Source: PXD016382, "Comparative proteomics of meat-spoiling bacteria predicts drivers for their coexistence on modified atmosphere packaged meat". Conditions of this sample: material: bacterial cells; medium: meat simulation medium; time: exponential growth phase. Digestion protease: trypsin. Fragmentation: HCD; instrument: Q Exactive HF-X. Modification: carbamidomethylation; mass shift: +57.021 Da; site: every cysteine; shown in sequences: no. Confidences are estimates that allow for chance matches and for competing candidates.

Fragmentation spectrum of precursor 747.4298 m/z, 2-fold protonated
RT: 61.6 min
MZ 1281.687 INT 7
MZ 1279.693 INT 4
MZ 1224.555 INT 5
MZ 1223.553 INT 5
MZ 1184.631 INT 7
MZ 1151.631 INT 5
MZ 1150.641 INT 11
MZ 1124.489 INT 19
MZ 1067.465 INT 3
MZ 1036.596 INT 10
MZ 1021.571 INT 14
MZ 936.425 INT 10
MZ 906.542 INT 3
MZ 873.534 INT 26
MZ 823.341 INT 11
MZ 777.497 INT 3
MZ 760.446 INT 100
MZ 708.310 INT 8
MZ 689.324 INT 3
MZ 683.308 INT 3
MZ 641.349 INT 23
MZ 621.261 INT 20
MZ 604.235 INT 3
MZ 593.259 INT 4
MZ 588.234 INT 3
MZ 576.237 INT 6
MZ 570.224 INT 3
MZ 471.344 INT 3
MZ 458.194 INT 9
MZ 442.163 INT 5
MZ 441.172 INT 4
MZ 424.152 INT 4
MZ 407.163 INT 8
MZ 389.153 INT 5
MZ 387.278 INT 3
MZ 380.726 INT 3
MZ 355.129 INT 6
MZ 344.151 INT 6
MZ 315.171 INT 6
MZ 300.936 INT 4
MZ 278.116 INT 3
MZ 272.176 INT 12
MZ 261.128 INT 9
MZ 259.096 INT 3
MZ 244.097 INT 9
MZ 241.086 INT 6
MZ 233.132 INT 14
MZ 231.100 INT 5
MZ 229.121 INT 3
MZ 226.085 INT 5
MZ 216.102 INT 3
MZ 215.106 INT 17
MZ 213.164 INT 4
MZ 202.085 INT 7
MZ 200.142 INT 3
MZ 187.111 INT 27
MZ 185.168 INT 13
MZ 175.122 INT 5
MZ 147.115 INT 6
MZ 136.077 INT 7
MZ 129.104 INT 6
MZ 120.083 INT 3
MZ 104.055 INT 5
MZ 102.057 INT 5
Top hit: VIPYN(+0.98)EFLGSLIK 0.85; else something unlisted 0.15
Mods: deamidation on N5 | Molecular formula: C72H112N14O20 | Theoretical neutral mass: 1492.8177 Da | Explained intensity: 18% | Protein match: UDP-N-acetylmuramate--L-alanine ligase (murC, A0A1D2KZZ0) | Protein positions: 87-99 | Taxon: Brochothrix thermosphacta | Precursor neutral mass: 1492.845 Da
Ion assignments: y1 at 147.115, y7 at 777.497, y8 at 906.542, y9 at 1021.571, y10 at 1184.631, y11 at 1281.687, y11++ at 641.349, b2 at 213.164, y1-H2O at 129.104, a2 at 185.168, E immonium at 102.057, F immonium at 120.083, Y immonium at 136.077